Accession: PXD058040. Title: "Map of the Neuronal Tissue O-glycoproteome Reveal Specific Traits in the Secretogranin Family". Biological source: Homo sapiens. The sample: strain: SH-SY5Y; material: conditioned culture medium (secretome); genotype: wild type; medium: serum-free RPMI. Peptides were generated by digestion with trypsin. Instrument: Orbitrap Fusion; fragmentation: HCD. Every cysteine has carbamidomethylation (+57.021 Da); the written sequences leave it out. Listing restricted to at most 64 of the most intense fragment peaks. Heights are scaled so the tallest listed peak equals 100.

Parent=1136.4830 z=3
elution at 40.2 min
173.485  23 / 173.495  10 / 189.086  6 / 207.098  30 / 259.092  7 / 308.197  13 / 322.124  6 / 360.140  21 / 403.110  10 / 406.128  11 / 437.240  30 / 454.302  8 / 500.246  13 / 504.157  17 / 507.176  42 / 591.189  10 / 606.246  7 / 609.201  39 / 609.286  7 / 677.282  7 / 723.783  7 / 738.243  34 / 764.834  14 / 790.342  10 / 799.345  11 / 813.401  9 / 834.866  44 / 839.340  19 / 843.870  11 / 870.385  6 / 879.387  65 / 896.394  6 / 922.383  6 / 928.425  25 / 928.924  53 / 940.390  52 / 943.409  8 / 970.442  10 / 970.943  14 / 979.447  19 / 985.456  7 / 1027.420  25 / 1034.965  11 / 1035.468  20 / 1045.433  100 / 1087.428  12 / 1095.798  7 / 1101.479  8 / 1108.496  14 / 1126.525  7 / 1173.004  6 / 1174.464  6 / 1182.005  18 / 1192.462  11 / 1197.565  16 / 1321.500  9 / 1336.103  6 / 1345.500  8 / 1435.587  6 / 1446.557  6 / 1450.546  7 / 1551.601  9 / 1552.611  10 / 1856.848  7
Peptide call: LGLGIDEDDPTADDTSAAVTEEM(+15.99)PPLEGDDDTS [90%]
Modifications: oxidation on M23 | Chemical formula: C138H215N33O65S | Monoisotopic mass: 3406.4253 Da | Precursor mass error: +0.5 ppm | Share of listed intensity explained: 47% | Backbone bonds with an ion: 14 of 32 | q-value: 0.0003 | From protein: Heat shock protein HSP 90-alpha (HSP90AA1, P07900) | Organism: Homo sapiens | Neutral mass: 3406.427 Da | Specificity: one end was not made by the enzyme | Residues the ladder does not order: L1-I5, D6-D8, P10-T11, D13-V19, P24-L26, G28-D30, T32-S33
Fragment annotation:
y2: 207.098
y3: 322.124
y6: 609.201
y7: 738.243
y10: 1045.433
y11: 1192.462
y12: 1321.500
y13: 1450.546
y14: 1551.601
b5: 454.302
b8: 813.401
b9: 928.425
b11: 1126.525
b12: 1197.565
b19: 1856.848
y2-H2O: 189.086
y6-H2O: 591.189
y10-H2O: 1027.420
y11-H2O: 1174.464
int. PPL: 308.197
int. TEE: 360.140
int. GDDD: 403.110
int. EEM(+15.99): 406.128
int. PPLE: 437.240
int. TEEM(+15.99): 507.176
int. PPLEGD: 609.286
y14 13C: 1552.611